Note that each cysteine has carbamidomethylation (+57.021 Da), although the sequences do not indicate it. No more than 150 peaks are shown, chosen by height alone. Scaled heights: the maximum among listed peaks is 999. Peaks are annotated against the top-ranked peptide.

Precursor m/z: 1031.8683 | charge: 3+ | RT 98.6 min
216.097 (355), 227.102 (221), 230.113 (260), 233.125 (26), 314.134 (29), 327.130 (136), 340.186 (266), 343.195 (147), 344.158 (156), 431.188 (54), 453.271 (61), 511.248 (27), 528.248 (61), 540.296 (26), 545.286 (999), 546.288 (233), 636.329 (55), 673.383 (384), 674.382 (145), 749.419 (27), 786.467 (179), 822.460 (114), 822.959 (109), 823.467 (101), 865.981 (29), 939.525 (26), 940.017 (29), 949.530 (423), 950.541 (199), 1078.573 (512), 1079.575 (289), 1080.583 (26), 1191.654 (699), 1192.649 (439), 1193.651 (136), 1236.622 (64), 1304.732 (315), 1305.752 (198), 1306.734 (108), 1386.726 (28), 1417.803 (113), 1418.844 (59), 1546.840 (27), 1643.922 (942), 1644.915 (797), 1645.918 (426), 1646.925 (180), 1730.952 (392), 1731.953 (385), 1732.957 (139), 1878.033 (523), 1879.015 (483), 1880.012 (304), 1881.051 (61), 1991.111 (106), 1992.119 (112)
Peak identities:
y4 545.286
y5 +K 673.383
y6 +L 786.467
y7 +Y 949.530
y8 +E 1078.573
y9 +I 1191.654
y10 +I 1304.732
y11 +L 1417.803
y12 +E 1546.840
y13 +P 1643.922
y13²⁺ 822.460
y14 +S 1730.952
y14²⁺ 865.981
y15 +F 1878.033
y15²⁺ 939.525
y16 +I 1991.111
b2 +TN 216.097
b3 +Q 344.158
b4 +S 431.188
b3-NH3 327.130
PE internal 227.102
QT internal 230.113
SPE internal 314.134
PEL internal 340.186
TQI internal 343.195
PELI internal 453.271
y4 M+1 546.288
y5 M+1 674.382
y13²⁺ M+1 822.959
y13²⁺ M+2 823.467
y7 M+1 950.541
y8 M+1 1079.575
y8 M+2 1080.583
y9 M+1 1192.649
y9 M+2 1193.651
y13 M+1 1644.915
y13 M+2 1645.918
y13 M+3 1646.925
y14 M+1 1731.953
y14 M+2 1732.957
y16 M+1 1992.119
Interpretation: TNQSQTDVTQIFSPELIIEYLKPLCR
P(correct): 99%
Mods: only the fixed ones; Neutral mass: 3092.583 Da

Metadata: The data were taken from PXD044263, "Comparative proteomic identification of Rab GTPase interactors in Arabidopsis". Sample species: Arabidopsis thaliana. Liquid-grown seedling roots treated with NAA; DTSSP crosslinking, microsome solubilisation in CHAPS, anti-GFP magnetic bead co-IP; short SDS-PAGE, in-gel trypsin digestion; C18 nanoLC 60 min gradient, Q Exactive HF, top-12 HCD. The sample: strain: Col-0; material: roots; treatment: naphthyl acetic acid; dose: 5 µM; time: 3 days after treatment (17 days growth); medium: 0.3x Murashige and Skoog, 1% sucrose, liquid; extract: anti-GFP co-immunoprecipitation of crosslinked microsomes. Peptides were generated by digestion with trypsin.